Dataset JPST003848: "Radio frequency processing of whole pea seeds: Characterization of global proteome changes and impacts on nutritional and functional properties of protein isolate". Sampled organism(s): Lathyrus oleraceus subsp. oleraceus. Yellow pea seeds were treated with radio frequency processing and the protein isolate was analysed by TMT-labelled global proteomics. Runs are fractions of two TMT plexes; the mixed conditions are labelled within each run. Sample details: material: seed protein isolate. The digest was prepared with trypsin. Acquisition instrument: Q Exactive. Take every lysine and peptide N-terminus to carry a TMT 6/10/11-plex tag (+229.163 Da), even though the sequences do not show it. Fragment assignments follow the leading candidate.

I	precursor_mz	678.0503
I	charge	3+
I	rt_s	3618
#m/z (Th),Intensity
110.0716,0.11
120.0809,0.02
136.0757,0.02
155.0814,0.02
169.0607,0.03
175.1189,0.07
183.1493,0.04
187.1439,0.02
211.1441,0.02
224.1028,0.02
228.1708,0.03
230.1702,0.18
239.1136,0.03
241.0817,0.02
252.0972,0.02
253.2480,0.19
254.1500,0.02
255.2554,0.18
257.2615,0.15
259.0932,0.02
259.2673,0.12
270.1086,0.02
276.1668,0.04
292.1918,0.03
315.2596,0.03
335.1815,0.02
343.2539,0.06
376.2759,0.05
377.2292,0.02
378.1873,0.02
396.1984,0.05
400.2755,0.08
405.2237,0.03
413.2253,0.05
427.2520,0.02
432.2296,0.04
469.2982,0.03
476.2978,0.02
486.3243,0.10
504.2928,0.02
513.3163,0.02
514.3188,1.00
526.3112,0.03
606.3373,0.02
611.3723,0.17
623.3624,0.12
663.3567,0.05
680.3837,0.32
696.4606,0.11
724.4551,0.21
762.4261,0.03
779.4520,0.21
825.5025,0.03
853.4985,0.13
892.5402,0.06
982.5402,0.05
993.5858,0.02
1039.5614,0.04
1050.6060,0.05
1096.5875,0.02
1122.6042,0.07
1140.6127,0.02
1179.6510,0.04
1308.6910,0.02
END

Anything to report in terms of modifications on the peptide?
No modification to report.

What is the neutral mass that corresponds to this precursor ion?
2031.129 Da [(m/z − 1.00728) × 3].

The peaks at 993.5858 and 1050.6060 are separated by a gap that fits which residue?
Difference 57.0202, in line with glycine (G) (residue mass 57.0215).

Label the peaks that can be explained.
175.12 -> y1 +R, 276.17 -> y2 +T, 413.23 -> y3 +H, 526.31 -> y4 +L, 623.36 -> y5 +P, 680.38 -> y6 +G, 779.45 -> y7 +V, 892.54 -> y8 +L, 993.59 -> y9 +T, 1050.61 -> y10 +G, 1179.65 -> y11 +E, 1308.69 -> y12 +E, 343.25 -> b1 +I, 400.28 -> b2 +G, 514.32 -> b3 +N, 611.37 -> b4 +P, 724.46 -> b5 +L, 853.50 -> b6 +E, 982.54 -> b7 +E, 1039.56 -> b8 +G, 1140.61 -> b9 +T, 396.20 -> y3-NH3, 606.34 -> y5-NH3, 663.36 -> y6-NH3, 762.43 -> y7-NH3, 1122.60 -> b9-H2O, 315.26 -> a1, 486.32 -> a3, 696.46 -> a5, 825.50 -> a6, 155.08 -> internal-GP, 183.15 -> internal-PL-CO, 211.14 -> internal-PL, 239.11 -> internal-HT, 241.08 -> internal-EE-H2O, 254.15 -> internal-VGP, 259.09 -> internal-EE, 405.22 -> internal-GPLH, 110.07 -> imm(H), 230.17 -> whole tag

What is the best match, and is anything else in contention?
IGNPLEEGTLVGPLHTR - firm, 99%

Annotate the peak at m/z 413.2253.
At m/z 413.2253 the ion is y3, which denotes the last 3 residues (HTR), charge 1+.

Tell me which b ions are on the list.
b1, b2, b3, b4, b5, b6, b7, b8 and b9.